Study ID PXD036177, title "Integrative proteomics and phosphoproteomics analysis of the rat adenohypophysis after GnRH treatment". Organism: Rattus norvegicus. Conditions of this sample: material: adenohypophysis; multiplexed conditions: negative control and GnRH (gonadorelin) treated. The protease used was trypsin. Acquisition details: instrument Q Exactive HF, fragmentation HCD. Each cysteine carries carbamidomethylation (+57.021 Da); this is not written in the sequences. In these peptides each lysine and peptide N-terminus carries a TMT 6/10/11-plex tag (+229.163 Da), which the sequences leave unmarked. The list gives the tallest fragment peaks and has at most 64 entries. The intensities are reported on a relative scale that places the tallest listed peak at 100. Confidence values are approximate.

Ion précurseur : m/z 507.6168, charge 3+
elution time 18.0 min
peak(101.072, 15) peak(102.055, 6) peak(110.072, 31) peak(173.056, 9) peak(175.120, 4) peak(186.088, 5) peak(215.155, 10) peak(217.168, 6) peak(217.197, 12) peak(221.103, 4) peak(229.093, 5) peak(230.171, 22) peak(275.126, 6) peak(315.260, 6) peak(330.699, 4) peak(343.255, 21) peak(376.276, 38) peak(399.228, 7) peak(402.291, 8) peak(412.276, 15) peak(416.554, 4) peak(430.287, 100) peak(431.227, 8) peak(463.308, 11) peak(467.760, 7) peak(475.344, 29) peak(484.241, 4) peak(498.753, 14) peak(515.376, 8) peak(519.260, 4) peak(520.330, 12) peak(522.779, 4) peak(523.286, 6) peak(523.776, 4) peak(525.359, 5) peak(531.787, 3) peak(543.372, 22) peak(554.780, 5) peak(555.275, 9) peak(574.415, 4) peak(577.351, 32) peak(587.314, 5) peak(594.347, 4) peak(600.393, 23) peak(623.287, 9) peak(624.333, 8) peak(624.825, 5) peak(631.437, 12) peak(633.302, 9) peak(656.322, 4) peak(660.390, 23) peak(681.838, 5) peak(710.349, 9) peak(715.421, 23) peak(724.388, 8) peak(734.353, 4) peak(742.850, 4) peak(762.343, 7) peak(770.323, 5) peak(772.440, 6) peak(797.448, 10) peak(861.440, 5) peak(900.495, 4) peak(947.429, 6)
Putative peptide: SDSNEQGVVK 99%
Modifications: only the fixed ones; Precursor error: +2.5 ppm; Cleavages seen: 7 of 9; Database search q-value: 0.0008; Taxon: Rattus norvegicus; Residues whose order the peaks leave open: S1-S3
Peaks accounted for:
| m/z | ion |
|---|---|
| 376.276 | y1 +K |
| 475.344 | y2 +V |
| 574.415 | y3 +V |
| 631.437 | y4 +G |
| 519.260 | b3 +SDS |
| 633.302 | b4 +N |
| 762.343 | b5 +E |
| 947.429 | b7 +QG |
| 734.353 | a5 |
| 101.072 | immonium Q |
| 102.055 | immonium E |
| 230.171 | whole tag |
Likely co-fragmented peptide: LSIGDGQQHHM[Oxidation]GGSK (4+, m/z 507.27): b2 430.287, y2 463.308, y3 520.330, b3 543.372, y4 577.351, b4 600.393, b5 715.421, y5 724.388, b6 772.440, y6 861.440, b7 900.495